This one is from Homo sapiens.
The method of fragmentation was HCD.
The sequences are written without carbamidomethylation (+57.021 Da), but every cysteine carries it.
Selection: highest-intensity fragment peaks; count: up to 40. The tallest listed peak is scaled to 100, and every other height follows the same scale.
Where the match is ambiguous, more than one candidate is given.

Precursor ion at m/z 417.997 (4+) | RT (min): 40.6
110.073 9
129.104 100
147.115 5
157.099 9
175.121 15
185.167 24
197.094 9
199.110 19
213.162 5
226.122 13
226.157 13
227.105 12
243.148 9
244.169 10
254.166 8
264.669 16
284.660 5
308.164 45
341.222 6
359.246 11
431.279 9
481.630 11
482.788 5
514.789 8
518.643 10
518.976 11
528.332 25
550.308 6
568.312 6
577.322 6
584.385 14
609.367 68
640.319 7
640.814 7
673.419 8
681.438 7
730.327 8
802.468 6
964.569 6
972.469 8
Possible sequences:
* PEPKPRPPELPQKR, 99%
Mods: none | Formula: C75H125N23O20 | Share of listed intensity explained: 36% | Backbone bonds with an ion: 9 of 13 | Protein: WD repeat domain-containing protein 83 (WDR83, Q9BRX9)
Peaks accounted for: 609.367 -> y(10)^2+ | 528.332 -> y(4) | 199.110 -> a(2) | 264.669 -> y(4)^2+ | 175.121 -> y(1) | 227.105 -> b(2) | 481.630 -> y(12)^3+ | 431.279 -> y(3) | 514.789 -> b(9)^2+ | 673.419 -> y(11)^2+ | 802.468 -> b(7) | 964.569 -> y(8) | 482.788 -> y(8)^2+